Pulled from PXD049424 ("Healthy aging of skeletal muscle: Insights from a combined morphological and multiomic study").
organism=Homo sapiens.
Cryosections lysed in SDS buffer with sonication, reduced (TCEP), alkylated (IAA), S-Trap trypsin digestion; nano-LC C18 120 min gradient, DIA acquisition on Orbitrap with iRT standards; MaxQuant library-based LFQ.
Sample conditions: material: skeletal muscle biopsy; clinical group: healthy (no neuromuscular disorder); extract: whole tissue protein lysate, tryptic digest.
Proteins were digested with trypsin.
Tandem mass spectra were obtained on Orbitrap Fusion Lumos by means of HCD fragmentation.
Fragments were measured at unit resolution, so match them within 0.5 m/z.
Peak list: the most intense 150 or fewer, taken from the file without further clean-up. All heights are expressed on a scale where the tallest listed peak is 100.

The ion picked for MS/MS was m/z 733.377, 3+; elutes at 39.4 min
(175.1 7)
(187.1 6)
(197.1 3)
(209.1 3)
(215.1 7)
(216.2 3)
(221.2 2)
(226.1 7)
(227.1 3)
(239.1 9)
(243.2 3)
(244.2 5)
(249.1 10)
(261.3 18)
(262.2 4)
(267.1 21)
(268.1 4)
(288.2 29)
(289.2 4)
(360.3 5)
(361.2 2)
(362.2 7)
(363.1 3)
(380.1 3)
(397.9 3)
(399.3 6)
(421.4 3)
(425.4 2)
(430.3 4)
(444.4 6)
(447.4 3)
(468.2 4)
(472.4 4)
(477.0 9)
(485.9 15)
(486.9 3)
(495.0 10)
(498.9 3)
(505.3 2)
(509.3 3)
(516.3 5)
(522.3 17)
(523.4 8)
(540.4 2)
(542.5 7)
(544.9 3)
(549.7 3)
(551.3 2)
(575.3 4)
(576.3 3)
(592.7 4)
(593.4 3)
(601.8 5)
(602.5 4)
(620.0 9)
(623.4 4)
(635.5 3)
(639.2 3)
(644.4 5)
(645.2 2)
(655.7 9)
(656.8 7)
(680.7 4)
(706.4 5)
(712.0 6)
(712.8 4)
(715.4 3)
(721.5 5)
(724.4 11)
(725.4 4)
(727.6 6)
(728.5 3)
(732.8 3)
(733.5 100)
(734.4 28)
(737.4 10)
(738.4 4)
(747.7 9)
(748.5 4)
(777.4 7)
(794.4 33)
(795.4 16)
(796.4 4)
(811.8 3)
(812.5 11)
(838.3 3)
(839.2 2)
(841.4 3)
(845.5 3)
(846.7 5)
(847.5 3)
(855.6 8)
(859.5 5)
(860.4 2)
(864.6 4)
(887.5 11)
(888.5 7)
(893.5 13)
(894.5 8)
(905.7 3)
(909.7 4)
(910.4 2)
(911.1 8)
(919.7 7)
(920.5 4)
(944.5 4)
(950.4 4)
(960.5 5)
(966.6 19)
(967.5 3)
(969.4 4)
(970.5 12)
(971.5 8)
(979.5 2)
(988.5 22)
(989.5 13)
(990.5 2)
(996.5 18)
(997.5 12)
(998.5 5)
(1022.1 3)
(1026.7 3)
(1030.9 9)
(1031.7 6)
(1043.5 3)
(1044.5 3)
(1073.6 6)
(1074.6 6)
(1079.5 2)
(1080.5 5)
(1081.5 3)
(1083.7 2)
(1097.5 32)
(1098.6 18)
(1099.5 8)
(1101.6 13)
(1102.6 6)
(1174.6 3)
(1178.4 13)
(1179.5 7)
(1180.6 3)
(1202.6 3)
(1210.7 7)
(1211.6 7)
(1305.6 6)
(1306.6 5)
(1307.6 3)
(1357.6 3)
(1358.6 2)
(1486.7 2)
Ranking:
- EIRPGGNYTITCVGNTPHLR [99%]
Formula: C94H152N30O29S
Calculated monoisotopic mass: 2197.1062 Da
Intensity explained: 39%
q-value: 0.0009
Protein: Titin (TTN, Q8WZ42)
Organism: Homo sapiens
Measured neutral mass: 2197.109 Da
Matched peaks: 175.1 is y(1); 288.2 is y(2); 425.4 is y(3); 522.3 is y(4); 623.4 is y(5); 737.4 is y(6); 794.4 is y(7); 893.5 is y(8); 447.4 is y(8)++; 996.5 is y(9); 498.9 is y(9)++; 1097.5 is y(10); 1210.7 is y(11); 243.2 is b(2); 399.3 is b(3); 724.4 is b(7); 444.4 is b(8)++; 988.5 is b(9); 495.0 is b(9)++; 1101.6 is b(10); 551.3 is b(10)++; 1202.6 is b(11); 601.8 is b(11)++; 1305.6 is b(12); 505.3 is y(4)-NH3; 777.4 is y(7)-NH3; 979.5 is y(9)-NH3; 1079.5 is y(10)-H2O; 540.4 is y(10)-H2O++; 706.4 is b(7)-H2O; 970.5 is b(9)-H2O; 215.1 is a(2); 859.5 is a(8); 960.5 is a(9); 887.5 is b(8) or b(17)++; 725.4 is b(7) iso1; 738.4 is y(6) iso1; 795.4 is y(7) iso1; 894.5 is y(8) iso1; 989.5 is b(9) iso1; 997.5 is y(9) iso1; 1098.6 is y(10) iso1; 1102.6 is b(10) iso1; 1211.6 is y(11) iso1; 1306.6 is b(12) iso1